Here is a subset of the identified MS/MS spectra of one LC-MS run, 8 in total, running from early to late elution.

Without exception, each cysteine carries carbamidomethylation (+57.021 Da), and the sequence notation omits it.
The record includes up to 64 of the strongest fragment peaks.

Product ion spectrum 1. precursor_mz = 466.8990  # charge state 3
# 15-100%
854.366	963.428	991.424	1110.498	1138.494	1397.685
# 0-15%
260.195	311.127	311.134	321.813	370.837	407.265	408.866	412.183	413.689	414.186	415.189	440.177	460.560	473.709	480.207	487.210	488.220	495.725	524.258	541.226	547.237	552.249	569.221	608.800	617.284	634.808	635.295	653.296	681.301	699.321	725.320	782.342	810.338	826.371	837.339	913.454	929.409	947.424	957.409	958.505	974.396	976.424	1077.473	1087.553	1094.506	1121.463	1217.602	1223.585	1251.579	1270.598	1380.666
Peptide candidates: {"(-17.03)-QAEEEREHFLK": "90%"}
Molecular formula: C61H91N17O21
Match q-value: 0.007
Source protein: Ferritin (SAMN05444388_109126, A0A1M5S586)
Precursor neutral mass: 1397.675 Da
Ions assigned:
y2	260.195
y3	407.265
y9^2	608.800
b7-18	837.339
y7	958.505
b8-18	974.396
y8	1087.553
b9-18	1121.463
y10-17	1270.598

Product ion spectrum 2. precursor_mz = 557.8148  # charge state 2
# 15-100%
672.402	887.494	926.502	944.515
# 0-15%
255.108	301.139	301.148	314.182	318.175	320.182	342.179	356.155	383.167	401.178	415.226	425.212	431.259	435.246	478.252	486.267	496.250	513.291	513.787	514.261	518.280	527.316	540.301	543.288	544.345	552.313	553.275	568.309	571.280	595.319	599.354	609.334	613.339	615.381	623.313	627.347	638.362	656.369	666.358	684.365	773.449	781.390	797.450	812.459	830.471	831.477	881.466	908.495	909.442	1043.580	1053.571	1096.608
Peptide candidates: {"DVLDQLLGNK": "90%"}
Molecular formula: C48H83N13O17
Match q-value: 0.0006
Source protein: Carboxypeptidase-like protein (BKM63_21640, A0A1J7CEL4)
Precursor neutral mass: 1113.615 Da
Ions assigned:
y3-17	301.148
y3	318.175
y4	431.259
y5-17	527.316
y5	544.345
b5	571.280
b6-18	666.358
y6	672.402
b6	684.365
b7	797.450

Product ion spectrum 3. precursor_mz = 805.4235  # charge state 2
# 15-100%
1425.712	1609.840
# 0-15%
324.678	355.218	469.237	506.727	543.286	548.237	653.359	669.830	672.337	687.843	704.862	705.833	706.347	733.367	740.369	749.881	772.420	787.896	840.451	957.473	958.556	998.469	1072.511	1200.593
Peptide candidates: {"LAPQKDWEVNNPAK": "90%"}
Molecular formula: C72H112N20O22
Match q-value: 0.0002
Source protein: Catalase-peroxidase (katG, A5FD11)
Precursor neutral mass: 1608.832 Da
Ions assigned:
internal PQKD	469.237
y5	543.286
b6	653.359
b12-18^2	687.843
y13-17^2	740.369
y8	957.473
y9	1072.511
y10	1200.593
y12	1425.712

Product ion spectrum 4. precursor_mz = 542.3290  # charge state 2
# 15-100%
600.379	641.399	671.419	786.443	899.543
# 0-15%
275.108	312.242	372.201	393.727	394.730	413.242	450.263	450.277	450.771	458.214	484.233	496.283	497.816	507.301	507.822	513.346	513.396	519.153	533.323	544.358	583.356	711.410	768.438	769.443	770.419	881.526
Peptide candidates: {"ALIDASPLKR": "99%"}
Molecular formula: C48H86N14O14
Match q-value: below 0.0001
Source protein: 3-isopropylmalate dehydrogenase (leuB, A5FFY7)
Precursor neutral mass: 1082.643 Da
Ions assigned:
y7^2	393.727
b4	413.242
y8^2	450.263
y9-18^2	497.816
y4	513.346
p-18^2	533.323
y5-17	583.356
y5	600.379
y6	671.419
y7-18	768.438
y7	786.443
y8-18	881.526
y8	899.543

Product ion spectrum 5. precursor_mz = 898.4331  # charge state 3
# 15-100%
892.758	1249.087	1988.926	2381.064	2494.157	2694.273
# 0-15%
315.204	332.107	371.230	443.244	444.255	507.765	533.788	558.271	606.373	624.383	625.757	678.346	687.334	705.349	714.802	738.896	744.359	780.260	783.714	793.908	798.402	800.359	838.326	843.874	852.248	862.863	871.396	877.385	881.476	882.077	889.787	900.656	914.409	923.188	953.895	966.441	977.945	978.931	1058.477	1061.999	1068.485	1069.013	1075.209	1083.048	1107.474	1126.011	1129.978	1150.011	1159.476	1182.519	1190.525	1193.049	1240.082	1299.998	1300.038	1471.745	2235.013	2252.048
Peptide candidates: {"SLIEDFGCNADYKNNAQENLIHK": "90%"}
Molecular formula: C115H177N33O40S
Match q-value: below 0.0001
Source protein: Ankyrin repeat-containing protein (SAMN05444388_10890, A0A1M5RBX3)
Precursor neutral mass: 2692.277 Da
Ions assigned:
b4	443.244
y9^2	533.788
b5	558.271
y5	624.383
b6-18	687.334
b6	705.349
b7-18	744.359
y13^2	793.908
b15-17^2	862.863
y7	881.476
p-17^3	892.758
y16^2	966.441
y18^2	1068.485
b10	1107.474
y19^2	1126.011
y20^2	1190.525
y12	1471.745
y17	1988.926

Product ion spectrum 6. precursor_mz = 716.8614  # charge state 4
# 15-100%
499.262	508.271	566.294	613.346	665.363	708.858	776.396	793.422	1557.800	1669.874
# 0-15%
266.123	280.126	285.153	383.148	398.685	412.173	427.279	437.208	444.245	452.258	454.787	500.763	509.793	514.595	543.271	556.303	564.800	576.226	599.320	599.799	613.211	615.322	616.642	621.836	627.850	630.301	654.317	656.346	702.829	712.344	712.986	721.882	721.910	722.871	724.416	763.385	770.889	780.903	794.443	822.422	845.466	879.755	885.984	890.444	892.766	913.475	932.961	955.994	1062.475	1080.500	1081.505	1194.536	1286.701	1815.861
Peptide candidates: {"RLNDPKYQISNLDLNGDDQVDYLR": "90%"}
Molecular formula: C123H194N36O43
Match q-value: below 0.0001
Precursor neutral mass: 2863.416 Da
Ions assigned:
b7^2	444.245
b4	499.262
b8^2	508.271
b9-17^2	556.303
y4	566.294
b10-18^2	599.320
y11^2	654.317
b11-18^2	656.346
y5	665.363
y12-18^2	702.829
b12^2	721.882
b6	724.416
b13-17^2	770.889
y6-17	776.396
y6	793.422
y7-18	890.444
y9-18	1062.475
y9	1080.500
y9 13C	1081.505
y10	1194.536
b13	1557.800

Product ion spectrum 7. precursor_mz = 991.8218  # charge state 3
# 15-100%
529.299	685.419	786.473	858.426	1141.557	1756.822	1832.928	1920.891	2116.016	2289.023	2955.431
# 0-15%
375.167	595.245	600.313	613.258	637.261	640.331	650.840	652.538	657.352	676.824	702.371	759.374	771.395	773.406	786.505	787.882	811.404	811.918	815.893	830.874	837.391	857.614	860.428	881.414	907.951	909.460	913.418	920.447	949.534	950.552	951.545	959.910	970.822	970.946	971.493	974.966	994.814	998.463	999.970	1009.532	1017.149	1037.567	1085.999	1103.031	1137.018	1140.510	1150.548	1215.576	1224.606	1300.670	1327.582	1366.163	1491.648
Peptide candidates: {"LSTQVQNSPADPNYGTTYSYTPLSQIK": "90%"}
Molecular formula: C131H201N33O46
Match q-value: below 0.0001
Source protein: TonB-dependent transporter Oar-like beta-barrel domain-containing protein (Fjoh_3920, A5FCY5)
Precursor neutral mass: 2972.444 Da
Ions assigned:
internal PNY	375.167
b5	529.299
y10^2	600.313
b6-17	640.331
y11^2	650.840
b6	657.352
y6	685.419
b7	771.395
y7	786.473
y14^2	811.404
b8	858.426
y16-18^2	907.951
y8	949.534
b11	1141.557
y21-17^2	1150.548
y11	1300.670
b17-18	1756.822
y19	2116.016
b21	2289.023

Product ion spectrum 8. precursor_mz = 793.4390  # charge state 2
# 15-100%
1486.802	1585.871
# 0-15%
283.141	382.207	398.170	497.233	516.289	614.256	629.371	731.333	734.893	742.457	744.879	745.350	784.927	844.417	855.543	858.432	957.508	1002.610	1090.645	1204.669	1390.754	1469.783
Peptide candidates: {"VPGQDSFIILNNIR": "99%"}
Molecular formula: C71H116N20O21
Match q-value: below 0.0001
Precursor neutral mass: 1584.863 Da
Ions assigned:
internal PGQ	283.141
b4	382.207
internal PGQD	398.170
b5	497.233
y4	516.289
y5	629.371
b7	731.333
y13-18^2	734.893
y6	742.457
p-17^2	784.927
b8	844.417
y7	855.543
b9	957.508
y8	1002.610
y10	1204.669
y13-17	1469.783
y13	1486.802
p	1585.871

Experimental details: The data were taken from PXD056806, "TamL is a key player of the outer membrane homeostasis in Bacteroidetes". Derived from Flavobacterium johnsoniae. Sample details: medium: CYE medium. The proteins were cleaved with trypsin. The instrument was timsTOF Pro.